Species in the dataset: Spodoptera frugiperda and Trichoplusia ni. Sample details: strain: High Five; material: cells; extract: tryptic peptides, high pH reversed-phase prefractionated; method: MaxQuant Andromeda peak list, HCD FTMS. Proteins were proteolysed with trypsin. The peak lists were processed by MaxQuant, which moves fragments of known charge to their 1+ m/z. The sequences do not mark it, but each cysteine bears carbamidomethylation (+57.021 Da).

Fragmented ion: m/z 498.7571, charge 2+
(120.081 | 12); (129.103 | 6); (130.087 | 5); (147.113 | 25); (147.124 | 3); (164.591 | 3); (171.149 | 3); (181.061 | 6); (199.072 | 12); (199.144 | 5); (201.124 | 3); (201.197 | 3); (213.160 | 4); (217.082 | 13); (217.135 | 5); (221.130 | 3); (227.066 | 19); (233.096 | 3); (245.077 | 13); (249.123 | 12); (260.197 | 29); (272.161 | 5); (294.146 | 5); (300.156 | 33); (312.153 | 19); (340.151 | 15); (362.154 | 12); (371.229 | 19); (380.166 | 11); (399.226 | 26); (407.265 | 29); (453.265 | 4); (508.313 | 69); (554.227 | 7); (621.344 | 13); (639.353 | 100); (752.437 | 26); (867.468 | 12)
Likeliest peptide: EDIMTFLK (very high, 99%)
PTMs: none | Molecular formula: C45H73N9O14S | Monoisotopic mass: 995.4998 Da | Mass error: -0.1 ppm | Intensity explained: 72% | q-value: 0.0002 | Neutral mass: 995.500 Da | Residues the ladder does not order: none
What each peak is: 120.081 immonium F, 129.103 y(1)-H2O, 130.087 y(1)-NH3, 147.113 y(1), 217.082 a(2), 221.130 internal TF-CO, 227.066 b(2)-H2O, 233.096 internal MT, 245.077 b(2), 249.123 internal TF, 260.197 y(2), 340.151 b(3)-H2O, 362.154 internal MTF-H2O, 380.166 internal MTF, 407.265 y(3), 508.313 y(4), 621.344 y(5)-H2O, 639.353 y(5), 752.437 y(6), 867.468 y(7)